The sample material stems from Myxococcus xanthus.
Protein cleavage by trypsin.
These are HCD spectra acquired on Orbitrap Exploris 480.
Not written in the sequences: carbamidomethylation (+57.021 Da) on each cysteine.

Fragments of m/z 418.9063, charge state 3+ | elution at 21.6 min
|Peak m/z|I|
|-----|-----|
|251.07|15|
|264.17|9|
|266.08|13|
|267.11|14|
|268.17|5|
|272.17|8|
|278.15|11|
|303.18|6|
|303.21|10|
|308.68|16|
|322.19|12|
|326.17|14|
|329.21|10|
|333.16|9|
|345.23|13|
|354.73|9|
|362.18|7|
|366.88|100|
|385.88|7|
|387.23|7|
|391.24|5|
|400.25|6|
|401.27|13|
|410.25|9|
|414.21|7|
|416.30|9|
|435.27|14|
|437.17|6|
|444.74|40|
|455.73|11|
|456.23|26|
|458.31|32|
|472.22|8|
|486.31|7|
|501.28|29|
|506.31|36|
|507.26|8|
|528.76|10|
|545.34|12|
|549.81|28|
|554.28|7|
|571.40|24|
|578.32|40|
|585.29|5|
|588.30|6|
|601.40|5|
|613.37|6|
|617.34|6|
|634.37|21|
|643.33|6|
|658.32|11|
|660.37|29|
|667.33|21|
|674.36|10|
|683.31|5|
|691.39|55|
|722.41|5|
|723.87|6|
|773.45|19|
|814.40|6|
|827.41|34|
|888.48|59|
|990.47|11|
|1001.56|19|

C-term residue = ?
R (arginine).

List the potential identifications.
VGPIDLDEIKR, 99%

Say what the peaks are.
264.17 -> y4-H2O++; 268.17 -> internal GPI; 303.21 -> y2+; 366.88 -> y9+++; 385.88 -> y10+++; 387.23 -> y6++; 416.30 -> y3+; 444.74 -> y7++; 501.28 -> y8++; 545.34 -> y4+; 549.81 -> y9++; 554.28 -> internal PIDLD; 578.32 -> y10++; 660.37 -> y5+; 773.45 -> y6+; 888.48 -> y7+; 1001.56 -> y8+